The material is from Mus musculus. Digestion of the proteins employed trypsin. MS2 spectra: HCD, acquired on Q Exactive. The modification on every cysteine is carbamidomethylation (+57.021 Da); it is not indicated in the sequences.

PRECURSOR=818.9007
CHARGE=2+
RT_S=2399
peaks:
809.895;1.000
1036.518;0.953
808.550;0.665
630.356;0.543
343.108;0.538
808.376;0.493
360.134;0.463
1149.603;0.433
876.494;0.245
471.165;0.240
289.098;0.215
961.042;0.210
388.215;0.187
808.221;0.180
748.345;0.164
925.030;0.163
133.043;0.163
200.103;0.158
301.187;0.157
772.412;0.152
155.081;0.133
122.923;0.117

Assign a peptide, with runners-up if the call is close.
1. QACQICFVK[GG]SGPK (prob. 0.99)

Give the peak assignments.
133.043 imm(C(cam))
155.081 internal GP
200.103 b2
289.098 internal CQ
301.187 y3
343.108 b3-NH3
360.134 b3
388.215 y4
471.165 b4-NH3
630.356 y5
809.895 p-H2O(2+)
876.494 y7
1036.518 y8
1149.603 y9

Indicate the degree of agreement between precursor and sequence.
Using the theoretical m/z of 818.9003, one obtains an error of +0.4 ppm.

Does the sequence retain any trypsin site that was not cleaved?
It has none.

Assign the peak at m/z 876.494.
The signal at m/z 876.494 corresponds to y7, namely the last 7 residues (FVKSGPK), charge 1+.